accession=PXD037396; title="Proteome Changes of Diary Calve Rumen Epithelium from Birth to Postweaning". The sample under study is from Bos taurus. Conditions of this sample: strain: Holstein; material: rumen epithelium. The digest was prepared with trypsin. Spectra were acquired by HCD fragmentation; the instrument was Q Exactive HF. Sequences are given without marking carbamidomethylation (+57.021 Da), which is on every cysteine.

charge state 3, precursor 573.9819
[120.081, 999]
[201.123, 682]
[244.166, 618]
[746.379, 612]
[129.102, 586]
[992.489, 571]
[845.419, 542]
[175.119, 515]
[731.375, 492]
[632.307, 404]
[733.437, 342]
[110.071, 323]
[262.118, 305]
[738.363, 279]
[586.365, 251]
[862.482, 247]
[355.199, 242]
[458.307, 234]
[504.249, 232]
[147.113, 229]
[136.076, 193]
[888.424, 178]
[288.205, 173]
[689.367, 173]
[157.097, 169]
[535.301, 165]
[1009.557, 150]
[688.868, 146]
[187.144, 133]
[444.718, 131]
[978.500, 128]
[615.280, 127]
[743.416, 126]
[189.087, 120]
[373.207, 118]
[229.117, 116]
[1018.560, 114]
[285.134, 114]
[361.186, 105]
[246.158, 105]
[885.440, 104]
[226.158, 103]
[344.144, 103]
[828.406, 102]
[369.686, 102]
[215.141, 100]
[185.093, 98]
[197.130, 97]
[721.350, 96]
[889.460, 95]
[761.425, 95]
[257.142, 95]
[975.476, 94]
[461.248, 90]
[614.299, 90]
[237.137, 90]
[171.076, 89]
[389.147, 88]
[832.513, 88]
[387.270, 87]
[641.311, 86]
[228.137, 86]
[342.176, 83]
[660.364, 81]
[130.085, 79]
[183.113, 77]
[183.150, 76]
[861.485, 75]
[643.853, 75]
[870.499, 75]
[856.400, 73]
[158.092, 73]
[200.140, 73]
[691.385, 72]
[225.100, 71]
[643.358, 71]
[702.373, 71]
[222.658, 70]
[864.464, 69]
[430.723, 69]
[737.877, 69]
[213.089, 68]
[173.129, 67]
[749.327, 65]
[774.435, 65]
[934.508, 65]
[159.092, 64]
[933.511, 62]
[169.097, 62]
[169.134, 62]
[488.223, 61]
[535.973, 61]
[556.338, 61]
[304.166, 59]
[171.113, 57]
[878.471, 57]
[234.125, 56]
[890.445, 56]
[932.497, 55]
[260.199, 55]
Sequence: VHSHLQGEVFQAVLR (0.99)
Mods: none; Molecular formula: C77H122N24O21; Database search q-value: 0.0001; Source protein: Antigen peptide transporter 1 (TAP1, A6QPZ6); Location: 256-270; Neutral mass: 1718.924 Da; Order not fixed by the main ion series: V1-H2, S3-Q6, G7-E8
Peaks accounted for:
110.071  immonium H
120.081  immonium F
158.092  y1-NH3
175.119  y1
237.137  b2
288.205  y2
387.270  y3
444.718  b8(2+)
458.307  y4
586.365  y5
702.373  b6
733.437  y6
832.513  y7
888.424  b8
1018.560  y9